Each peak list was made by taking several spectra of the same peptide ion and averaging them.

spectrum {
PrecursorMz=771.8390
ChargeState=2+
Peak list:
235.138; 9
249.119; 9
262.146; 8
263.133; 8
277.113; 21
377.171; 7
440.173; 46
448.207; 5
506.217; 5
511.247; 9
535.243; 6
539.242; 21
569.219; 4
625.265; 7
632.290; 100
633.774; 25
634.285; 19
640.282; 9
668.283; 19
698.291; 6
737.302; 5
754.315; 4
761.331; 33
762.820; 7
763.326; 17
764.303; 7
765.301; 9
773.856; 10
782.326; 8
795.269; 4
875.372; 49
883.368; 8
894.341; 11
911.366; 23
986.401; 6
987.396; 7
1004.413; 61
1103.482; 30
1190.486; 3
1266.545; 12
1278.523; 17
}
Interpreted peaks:
262.146 → y2 +SR
377.171 → y3 +D
448.207 → y4 +A
535.243 → y5 +S
632.290 → y6 +P
761.331 → y7 +E
875.372 → y8 +N
1004.413 → y9 +E
1103.482 → y10 +V
1266.545 → y11 +Y
633.774 → y11++
698.291 → y12++ +E
277.113 → b2 +FE
440.173 → b3 +Y
539.242 → b4 +V
668.283 → b5 +E
782.326 → b6 +N
911.366 → b7 +E
986.401 → y9-H2O
987.396 → y9-NH3
625.265 → y11-NH3++
764.303 → b6-H2O
765.301 → b6-NH3
894.341 → b7-NH3
249.119 → a2
511.247 → a4
640.282 → a5
883.368 → a7
762.820 → p-H2O++
763.326 → p-NH3++
235.138 → internal-YV-CO
263.133 → internal-YV
506.217 → internal-YVEN
634.285 → y11++ iso1
Leading candidate: FEYVENEPSADSR - confident, 99%
Mods: none | Calculated mass: 1541.6634 Da | Explained intensity: 93%

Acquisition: The sample was taken from Zea mays. Fragment ions were generated by CID.